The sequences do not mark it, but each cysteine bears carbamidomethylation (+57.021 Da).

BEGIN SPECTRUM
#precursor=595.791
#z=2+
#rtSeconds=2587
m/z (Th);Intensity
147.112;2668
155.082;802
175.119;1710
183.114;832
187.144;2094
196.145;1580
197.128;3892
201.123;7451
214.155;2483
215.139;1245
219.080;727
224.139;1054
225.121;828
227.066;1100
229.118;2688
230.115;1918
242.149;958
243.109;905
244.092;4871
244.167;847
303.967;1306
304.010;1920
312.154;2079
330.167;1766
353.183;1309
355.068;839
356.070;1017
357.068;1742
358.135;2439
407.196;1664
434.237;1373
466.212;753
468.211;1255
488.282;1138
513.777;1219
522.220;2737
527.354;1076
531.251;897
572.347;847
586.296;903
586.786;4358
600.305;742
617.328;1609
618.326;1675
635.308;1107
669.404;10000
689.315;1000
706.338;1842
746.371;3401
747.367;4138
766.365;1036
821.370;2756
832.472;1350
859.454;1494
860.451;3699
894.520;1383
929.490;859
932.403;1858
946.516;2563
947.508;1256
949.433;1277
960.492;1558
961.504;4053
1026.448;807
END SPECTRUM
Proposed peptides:
* QIQDAIDMEK	very strong
PTMs: none | Chemical formula: C49H83N13O19S | Measured neutral mass: 1189.567 Da | Order not fixed by the main ion series: Q1-I2, M8-E9
Explained peaks:
- 586.786: parent-H2O++
- 821.370: y7
- 522.220: y4
- 147.112: y1
- 214.155: a2
- 932.403: y8-NH3
- 706.338: y6
- 407.196: y3
- 353.183: b3-NH3
- 949.433: y8
- 468.211: b4-NH3
- 635.308: y5
- 224.139: b2-H2O
- 766.365: b7-H2O
- 689.315: y6-NH3
- 242.149: b2
- 225.121: b2-NH3
- 1026.448: b9-H2O
- 466.212: y8-H2O++

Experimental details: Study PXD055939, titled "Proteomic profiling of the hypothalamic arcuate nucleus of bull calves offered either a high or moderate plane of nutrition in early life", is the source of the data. Organism: Bos taurus. The study asks how a high versus moderate plane of nutrition from 2 to 12 weeks of age affects the proteome of the hypothalamic arcuate nucleus in dairy bull calves, in the context of earlier reproductive development. Arcuate nucleus tissue was collected at 12 weeks of age from calves in both diet groups and analysed by label-free proteomics, alongside miRNA and mRNA sequencing. Recorded for this sample: material: hypothalamic arcuate nucleus. The proteins underwent trypsin digestion. Peptides were fragmented with HCD and the spectra were recorded on Q Exactive HF.